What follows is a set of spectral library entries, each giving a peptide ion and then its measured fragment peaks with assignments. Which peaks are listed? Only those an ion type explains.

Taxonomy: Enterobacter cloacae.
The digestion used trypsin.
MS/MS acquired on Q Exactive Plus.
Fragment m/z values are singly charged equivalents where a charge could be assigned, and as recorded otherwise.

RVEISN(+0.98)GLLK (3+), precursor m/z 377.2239
84.045 | 5% (immonium E-H2O)
84.082 | 9% (immonium K-NH3)
86.097 | 96% (immonium L/I)
102.056 | 8% (immonium E)
112.087 | 3% (immonium R-NH3)
129.103 | 13% (y1-H2O)
130.087 | 6% (y1-NH3)
143.118 | 4% (int. GL-CO)
147.113 | 14% (y1)
171.113 | 2% (int. GL)
173.129 | 2% (int. IS-CO)
193.114 | 1% (b3++)
201.124 | 1% (int. IS)
203.067 | 1% (int. SN(+0.98))
228.182 | 5% (a2)
242.187 | 2% (y2-H2O)
256.178 | 13% (b2)
260.090 | 2% (int. SN(+0.98)G)
260.197 | 15% (y2)
286.140 | 8% (int. N(+0.98)GL)
293.173 | 1% (b5++)
316.685 | 2% (y6++)
357.225 | 15% (a3)
367.209 | 2% (b3-H2O)
373.173 | 3% (int. ISN(+0.98)G)
373.280 | 2% (y3)
385.220 | 100% (b3)
430.304 | 15% (y4)
470.308 | 11% (a4)
498.305 | 28% (b4)
528.309 | 2% (y5-NH3)
545.331 | 29% (y5)
614.352 | 6% (y6-H2O)
632.363 | 26% (y6)
Est. probability: 99%

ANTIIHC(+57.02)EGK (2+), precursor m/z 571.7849
84.045 | 28% (immonium E-H2O)
84.081 | 51% (immonium K-NH3)
86.097 | 69% (immonium L/I)
87.056 | 12% (immonium N)
110.072 | 48% (immonium H)
129.103 | 100% (y1-H2O)
147.113 | 37% (y1)
158.093 | 12% (a2)
169.062 | 19% (b2-NH3)
186.088 | 55% (b2)
204.136 | 31% (y2)
269.125 | 37% (b3-H2O)
287.137 | 43% (b3)
493.207 | 32% (y4)
630.264 | 73% (y5)
743.351 | 62% (y6)
856.428 | 18% (y7)
Est. probability: 99%